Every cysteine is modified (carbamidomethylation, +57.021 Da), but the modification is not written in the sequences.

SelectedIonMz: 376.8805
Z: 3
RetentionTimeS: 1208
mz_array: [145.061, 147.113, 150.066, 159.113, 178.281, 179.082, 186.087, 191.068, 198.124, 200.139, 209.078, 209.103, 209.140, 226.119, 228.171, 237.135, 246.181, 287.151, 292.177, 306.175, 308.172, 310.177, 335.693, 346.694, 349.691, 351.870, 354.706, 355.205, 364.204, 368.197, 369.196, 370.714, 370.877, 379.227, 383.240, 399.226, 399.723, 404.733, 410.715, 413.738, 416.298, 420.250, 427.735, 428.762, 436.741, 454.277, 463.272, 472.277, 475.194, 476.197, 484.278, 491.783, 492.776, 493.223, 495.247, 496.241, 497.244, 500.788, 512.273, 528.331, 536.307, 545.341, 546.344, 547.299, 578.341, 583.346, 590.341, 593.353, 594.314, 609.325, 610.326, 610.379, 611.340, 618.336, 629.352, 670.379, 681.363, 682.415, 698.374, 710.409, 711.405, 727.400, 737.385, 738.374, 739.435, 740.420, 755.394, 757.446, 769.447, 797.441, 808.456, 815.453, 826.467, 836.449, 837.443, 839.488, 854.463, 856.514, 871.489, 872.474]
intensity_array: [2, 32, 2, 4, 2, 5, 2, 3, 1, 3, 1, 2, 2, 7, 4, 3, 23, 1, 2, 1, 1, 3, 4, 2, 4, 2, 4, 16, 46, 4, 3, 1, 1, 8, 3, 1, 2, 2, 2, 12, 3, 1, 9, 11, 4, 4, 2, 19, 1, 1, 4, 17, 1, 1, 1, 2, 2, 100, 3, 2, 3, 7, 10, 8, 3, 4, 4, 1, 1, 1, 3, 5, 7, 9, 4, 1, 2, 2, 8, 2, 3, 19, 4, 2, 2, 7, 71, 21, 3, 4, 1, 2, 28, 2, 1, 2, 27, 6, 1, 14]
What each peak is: y1 +K = 147.113, y2 +V = 246.181, y3 +H = 383.240, y4 +A = 454.277, y5 +R = 610.379, y6 +F = 757.446, y6++ = 379.227, y7 +V = 856.514, y7++ = 428.762, y8++ +S = 472.277, y9++ +G = 500.788, y10++ +A = 536.307, b3 +GAG = 186.087, y2-H2O = 228.171, y5-NH3 = 593.353, y6-NH3 = 740.420, y6-NH3++ = 370.714, y7-NH3 = 839.488, y7-NH3++ = 420.250, y8-H2O++ = 463.272, y9-H2O++ = 491.783, precursor-H2O+++ = 370.877, AHV internal = 308.172, FRAH internal = 512.273
Suggested sequence: GAGSVFRAHVK
Probability: 0.99
Modifications: none
Chemical formula: C50H81N17O13
Matched intensity: 39%
Backbone bonds with an ion: 10 of 10

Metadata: Organisms in this study: Homo sapiens and Mus musculus. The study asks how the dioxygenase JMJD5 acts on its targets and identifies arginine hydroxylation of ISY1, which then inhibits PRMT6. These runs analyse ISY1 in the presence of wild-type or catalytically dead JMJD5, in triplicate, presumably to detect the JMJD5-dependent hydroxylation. The protein sample was treated with trypsin for digestion. Note that the data were acquired on Orbitrap Fusion Lumos with HCD fragmentation.